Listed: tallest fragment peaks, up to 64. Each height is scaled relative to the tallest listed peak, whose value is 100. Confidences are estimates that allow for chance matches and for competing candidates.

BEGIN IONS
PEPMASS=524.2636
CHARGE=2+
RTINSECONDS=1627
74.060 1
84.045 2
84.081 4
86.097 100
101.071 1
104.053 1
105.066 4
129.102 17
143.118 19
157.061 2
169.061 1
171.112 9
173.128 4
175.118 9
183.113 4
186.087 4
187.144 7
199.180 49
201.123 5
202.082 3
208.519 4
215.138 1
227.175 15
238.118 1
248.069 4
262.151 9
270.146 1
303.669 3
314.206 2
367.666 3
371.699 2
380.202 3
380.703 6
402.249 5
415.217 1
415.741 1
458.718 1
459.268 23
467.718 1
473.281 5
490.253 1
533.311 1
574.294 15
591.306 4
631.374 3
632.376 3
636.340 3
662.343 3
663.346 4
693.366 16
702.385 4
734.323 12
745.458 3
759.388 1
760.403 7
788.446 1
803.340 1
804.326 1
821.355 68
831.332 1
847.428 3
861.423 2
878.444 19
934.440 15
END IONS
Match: ILSC[Carbamidomethyl]DGGGIR
Confidence in the match: confident, 99%
Also possible: none close
Chemical formula: C42H74N14O15S | Error: -5.0 ppm | Matched intensity: 69% | Bonds covered: 7 of 9 | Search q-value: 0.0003 | Measured neutral mass: 1046.513 Da | Residues the ladder does not order: G7-I9
Annotation:
86.10 L/I immonium
821.36 y8
199.18 a2
459.27 y5
143.12 internal-GI-CO
574.29 y6
934.44 y9
227.18 b2
734.32 y7
175.12 y1
171.11 internal-GI
201.12 internal-LS
402.25 y4
183.11 internal-LS-H2O
248.07 internal-SC[Carbamidomethyl]
173.13 internal-LS-CO
367.67 y7^2+
314.21 b3
458.72 y9-H2O^2+
467.72 y9^2+
804.33 y8-NH3
803.34 y8-H2O

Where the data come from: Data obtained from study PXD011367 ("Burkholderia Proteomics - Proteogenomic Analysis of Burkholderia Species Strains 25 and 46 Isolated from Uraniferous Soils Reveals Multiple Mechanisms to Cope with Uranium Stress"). Species of origin: Burkholderia sp. H5.7(2011). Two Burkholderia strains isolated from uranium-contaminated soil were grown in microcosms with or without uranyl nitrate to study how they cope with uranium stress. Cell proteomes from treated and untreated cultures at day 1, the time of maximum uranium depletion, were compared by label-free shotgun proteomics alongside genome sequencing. Recorded for this sample: strain: SRS-46; genome: SAMN08567954; material: cells; treatment: untreated (no uranium); dose: 0 µM uranium; time: 1 day; medium: 4 M medium with 0.04% yeast extract. Digestion was done with trypsin. The data come from Q Exactive.